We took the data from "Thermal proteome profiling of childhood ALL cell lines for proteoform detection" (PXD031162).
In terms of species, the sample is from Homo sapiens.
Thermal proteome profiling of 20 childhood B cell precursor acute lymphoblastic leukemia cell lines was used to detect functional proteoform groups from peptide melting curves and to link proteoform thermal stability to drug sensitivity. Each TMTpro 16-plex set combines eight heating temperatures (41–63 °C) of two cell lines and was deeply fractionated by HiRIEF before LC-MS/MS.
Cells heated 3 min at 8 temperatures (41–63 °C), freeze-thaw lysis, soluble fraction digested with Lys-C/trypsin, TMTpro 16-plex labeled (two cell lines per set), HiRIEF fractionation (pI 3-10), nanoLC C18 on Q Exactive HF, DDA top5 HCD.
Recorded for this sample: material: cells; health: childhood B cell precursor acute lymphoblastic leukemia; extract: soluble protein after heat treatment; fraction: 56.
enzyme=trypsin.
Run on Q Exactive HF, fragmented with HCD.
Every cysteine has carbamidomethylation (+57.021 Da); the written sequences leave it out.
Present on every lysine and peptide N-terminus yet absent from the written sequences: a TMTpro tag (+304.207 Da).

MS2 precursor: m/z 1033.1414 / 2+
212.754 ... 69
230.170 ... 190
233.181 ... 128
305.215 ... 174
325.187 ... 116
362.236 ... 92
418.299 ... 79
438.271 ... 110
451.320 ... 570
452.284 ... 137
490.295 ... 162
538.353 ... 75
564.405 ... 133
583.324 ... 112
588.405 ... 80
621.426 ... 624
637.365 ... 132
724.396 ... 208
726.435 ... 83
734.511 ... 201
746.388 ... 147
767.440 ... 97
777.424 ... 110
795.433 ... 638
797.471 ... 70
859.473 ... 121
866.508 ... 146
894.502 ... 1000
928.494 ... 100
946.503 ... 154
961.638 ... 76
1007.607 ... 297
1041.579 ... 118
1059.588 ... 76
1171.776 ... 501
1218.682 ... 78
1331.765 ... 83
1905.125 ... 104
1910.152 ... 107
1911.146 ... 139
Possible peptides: {"GQFSAVPLNLIGLK": 0.99}
Mods: only the fixed ones; Mass error: +4.4 ppm; Species: Homo sapiens; Neutral mass: 2064.268 Da; Termini: one end was not made by the enzyme
Ion assignments: 305.215 [tag ion], 325.187 [int(PLN)], 362.236 [b1], 438.271 [int(PLNL)], 451.320 [y1], 490.295 [b2], 564.405 [y2], 621.426 [y3], 637.365 [b3], 724.396 [b4], 734.511 [y4], 767.440 [a5], 777.424 [b5-18], 795.433 [b5], 866.508 [a6], 894.502 [b6], 961.638 [y6], 1171.776 [y8], 1218.682 [b9], 1331.765 [b10]